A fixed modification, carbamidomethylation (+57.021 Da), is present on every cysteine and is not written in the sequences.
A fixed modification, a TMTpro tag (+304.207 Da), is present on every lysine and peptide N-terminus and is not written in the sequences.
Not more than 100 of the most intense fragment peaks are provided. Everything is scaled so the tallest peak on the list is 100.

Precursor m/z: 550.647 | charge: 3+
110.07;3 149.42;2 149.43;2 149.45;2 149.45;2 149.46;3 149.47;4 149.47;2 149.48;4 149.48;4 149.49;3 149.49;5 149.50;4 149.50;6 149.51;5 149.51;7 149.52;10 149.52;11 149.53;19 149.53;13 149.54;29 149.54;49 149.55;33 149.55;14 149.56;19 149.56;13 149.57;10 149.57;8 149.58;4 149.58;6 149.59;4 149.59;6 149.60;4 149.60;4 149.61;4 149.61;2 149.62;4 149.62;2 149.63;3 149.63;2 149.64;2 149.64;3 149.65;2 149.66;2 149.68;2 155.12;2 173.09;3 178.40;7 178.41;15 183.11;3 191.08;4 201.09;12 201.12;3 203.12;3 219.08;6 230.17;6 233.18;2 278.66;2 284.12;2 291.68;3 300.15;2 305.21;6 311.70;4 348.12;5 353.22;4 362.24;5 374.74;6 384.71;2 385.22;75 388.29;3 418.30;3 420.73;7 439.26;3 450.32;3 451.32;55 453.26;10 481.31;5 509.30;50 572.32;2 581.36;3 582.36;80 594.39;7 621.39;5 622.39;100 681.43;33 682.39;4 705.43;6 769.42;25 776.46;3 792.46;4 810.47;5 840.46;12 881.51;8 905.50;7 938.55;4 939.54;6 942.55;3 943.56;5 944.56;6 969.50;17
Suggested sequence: GFIM(ox)AEVMK [99%]
Calculated monoisotopic mass: 1648.9178 Da; Matched intensity: 46%; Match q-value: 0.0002; Protein: Obg-like ATPase 1 (OLA1, Q9NTK5); Location: 341-349; Measured neutral mass: 1648.919 Da
Ions assigned: 173.09: int(AE-CO); 191.08: int(M(ox)A-CO); 201.09: int(AE); 219.08: int(M(ox)A); 291.68: y2^2; 300.15: int(AEV); 305.21: whole tag; 348.12: int(M(ox)AE); 362.24: b1; 451.32: y1; 481.31: a2; 509.30: b2; 582.36: y2; 594.39: a3; 622.39: b3; 681.43: y3; 705.43: b4-CH4SO; 769.42: b4; 776.46: b5-CH4SO; 792.46: y4-H2O; 810.47: y4; 840.46: b5; 881.51: y5; 905.50: b6-CH4SO; 969.50: b6

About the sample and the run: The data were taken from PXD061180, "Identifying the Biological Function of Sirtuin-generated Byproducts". Organism: Homo sapiens. Sample conditions: strain: HCT116; material: cell lysate; extract: soluble fraction after 48-58 °C heat gradient; multiplexed treatments: water control, O-acetyl-ADP-ribose, ADP-ribose, nicotinamide, NAD, AMP (1 mM each). For digestion, trypsin was used. Acquisition: HCD on Orbitrap Fusion Lumos.